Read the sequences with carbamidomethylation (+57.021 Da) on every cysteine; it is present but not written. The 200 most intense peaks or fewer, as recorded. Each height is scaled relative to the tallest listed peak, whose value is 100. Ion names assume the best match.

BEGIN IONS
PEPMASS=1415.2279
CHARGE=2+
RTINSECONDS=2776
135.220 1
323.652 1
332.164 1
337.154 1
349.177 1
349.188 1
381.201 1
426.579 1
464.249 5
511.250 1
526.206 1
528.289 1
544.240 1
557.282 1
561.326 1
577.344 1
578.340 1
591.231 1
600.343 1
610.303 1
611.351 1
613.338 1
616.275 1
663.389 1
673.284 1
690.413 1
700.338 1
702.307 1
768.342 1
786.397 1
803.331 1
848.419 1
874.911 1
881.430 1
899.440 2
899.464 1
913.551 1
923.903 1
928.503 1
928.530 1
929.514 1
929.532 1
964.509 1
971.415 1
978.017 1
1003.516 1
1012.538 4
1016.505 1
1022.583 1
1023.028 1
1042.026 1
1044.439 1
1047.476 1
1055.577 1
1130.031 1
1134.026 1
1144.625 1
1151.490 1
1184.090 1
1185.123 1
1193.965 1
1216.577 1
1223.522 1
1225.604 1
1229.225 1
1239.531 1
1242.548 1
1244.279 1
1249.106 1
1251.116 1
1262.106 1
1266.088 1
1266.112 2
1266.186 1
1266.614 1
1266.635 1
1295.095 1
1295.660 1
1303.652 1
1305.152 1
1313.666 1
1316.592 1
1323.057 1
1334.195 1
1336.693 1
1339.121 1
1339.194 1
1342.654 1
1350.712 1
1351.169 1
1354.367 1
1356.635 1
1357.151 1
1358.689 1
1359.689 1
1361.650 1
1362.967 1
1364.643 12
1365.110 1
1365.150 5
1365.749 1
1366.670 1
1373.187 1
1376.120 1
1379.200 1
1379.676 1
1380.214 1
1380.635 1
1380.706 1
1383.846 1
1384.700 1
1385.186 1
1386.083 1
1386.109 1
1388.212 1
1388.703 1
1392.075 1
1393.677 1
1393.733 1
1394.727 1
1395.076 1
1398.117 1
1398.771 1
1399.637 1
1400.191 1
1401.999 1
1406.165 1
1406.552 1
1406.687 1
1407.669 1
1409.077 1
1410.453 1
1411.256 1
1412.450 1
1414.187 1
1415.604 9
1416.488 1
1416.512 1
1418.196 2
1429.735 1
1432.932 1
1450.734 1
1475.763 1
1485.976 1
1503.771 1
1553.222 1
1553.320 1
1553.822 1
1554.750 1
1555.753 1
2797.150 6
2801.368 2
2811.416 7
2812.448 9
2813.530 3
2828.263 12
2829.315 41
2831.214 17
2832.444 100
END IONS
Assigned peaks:
* 464.249 = y4
* 577.344 = y5
* 690.413 = y6
* 928.530 = y8
* 544.240 = b5
* 673.284 = b6
* 899.440 = b8
* 1012.538 = b9
* 1313.666 = b24++
* 349.188 = y3-H2O
* 768.342 = b7-H2O
* 881.430 = b8-H2O
* 1305.152 = b24-NH3++
* 1406.687 = precursor-NH3++
Sequences that fit: {"NGEKDELILGPYVGAETDHTIIPYGK": 0.60}
Observed mass: 2828.441 Da

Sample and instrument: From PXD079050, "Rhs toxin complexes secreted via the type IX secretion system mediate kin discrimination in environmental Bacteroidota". This sample is of Chryseobacterium nematophagum origin. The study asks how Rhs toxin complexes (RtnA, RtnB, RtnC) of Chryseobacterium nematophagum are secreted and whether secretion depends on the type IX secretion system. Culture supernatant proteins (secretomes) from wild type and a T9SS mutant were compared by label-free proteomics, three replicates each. Conditions of this sample: material: culture supernatant (secreted proteins); time: overnight culture; extract: TCA precipitation. The protease used was trypsin. For these measurements the instrument was timsTOF HT.